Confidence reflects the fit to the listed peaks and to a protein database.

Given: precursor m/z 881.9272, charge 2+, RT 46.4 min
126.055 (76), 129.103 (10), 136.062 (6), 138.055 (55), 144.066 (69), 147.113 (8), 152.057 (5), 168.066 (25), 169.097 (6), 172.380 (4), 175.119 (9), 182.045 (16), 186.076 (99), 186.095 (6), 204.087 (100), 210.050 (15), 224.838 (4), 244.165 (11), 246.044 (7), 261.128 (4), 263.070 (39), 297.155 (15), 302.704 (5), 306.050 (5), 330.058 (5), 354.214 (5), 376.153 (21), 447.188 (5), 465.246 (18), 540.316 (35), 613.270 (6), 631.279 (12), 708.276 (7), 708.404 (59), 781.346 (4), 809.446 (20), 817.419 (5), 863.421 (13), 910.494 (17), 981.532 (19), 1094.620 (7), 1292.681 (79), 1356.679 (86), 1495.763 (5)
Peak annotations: 147.113 y1; 244.165 y2; 540.316 y5; 708.404 y7; 809.446 y8; 910.494 y9; 981.532 y10; 1094.620 y11; 263.070 b2; 376.153 b3; 447.188 b4; 129.103 y1-H2O; 354.214 y3-H2O; 631.279 b6-H2O; 138.055 HexNAc fragment; 144.066 HexNAc fragment; 168.066 HexNAc-2H2O; 186.076 HexNAc-H2O; 204.087 HexNAc; 1356.679 Y0; 169.097 PA internal; 261.128 M(ox)I internal; 297.155 PAQ internal; 465.246 PAPAQ internal
Top hit: DM(ox)IATTPAPAQPK, carrying O-linked sugar of composition HexNAc2 (+406.159 Da) at an undetermined site (good, 90%)

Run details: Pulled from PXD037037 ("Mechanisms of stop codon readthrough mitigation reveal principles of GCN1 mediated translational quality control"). Organisms in this study: Caenorhabditis elegans and Homo sapiens. Digestion enzyme: trypsin. Peptides were fragmented with HCD and the spectra were recorded on Q Exactive HF.